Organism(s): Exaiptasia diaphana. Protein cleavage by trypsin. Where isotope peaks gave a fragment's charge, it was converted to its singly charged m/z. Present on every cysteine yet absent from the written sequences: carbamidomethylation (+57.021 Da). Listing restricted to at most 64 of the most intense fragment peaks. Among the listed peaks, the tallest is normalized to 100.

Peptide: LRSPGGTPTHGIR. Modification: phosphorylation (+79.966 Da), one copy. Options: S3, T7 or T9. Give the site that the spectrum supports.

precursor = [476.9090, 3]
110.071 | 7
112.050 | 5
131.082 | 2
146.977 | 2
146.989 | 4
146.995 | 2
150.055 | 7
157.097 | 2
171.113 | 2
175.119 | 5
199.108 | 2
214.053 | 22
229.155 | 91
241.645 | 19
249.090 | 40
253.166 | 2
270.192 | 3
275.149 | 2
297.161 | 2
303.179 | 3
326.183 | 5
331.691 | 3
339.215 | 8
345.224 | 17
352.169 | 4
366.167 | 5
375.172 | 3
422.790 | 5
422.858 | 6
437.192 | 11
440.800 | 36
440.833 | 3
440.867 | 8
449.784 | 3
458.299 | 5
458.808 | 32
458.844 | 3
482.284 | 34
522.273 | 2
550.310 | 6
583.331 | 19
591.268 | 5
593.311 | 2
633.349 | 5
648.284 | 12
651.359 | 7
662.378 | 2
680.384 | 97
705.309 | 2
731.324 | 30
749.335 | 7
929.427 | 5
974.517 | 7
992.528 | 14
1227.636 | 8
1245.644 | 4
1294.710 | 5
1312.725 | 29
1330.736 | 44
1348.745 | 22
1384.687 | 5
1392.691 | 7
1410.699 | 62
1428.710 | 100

Putting the modification on S3 matches b3 at 437.192, b6 at 648.284 and y10 at 992.528; putting it on T7 does not. Ion(s) y5 at 583.331, y6 at 680.384 and y10 at 992.528: match for S3, no match for T9. S3 is the modified position, so the peptide reads LRS(ph)PGGTPTHGIR.

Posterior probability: 0.99
Ions assigned:
p	1428.710
y6	680.384
y4	482.284
b7-H2O	731.324
y4^2	241.645
y5	583.331
y3	345.224
y10	992.528
b6	648.284
b3	437.192
b3-H3PO4	339.215
b7-H3PO4	651.359
b7	749.335
immonium H	110.071
y10-H2O	974.517
b6-H3PO4	550.310
b7-H3PO4^2	326.183
b7-H2O^2	366.167
b5	591.268
y1	175.119
b9-H2O	929.427
b2	270.192
y6-H2O^2	331.691
b7^2	375.172
b11-H3PO4^2	522.273
y6-H2O	662.378
b2-NH3	253.166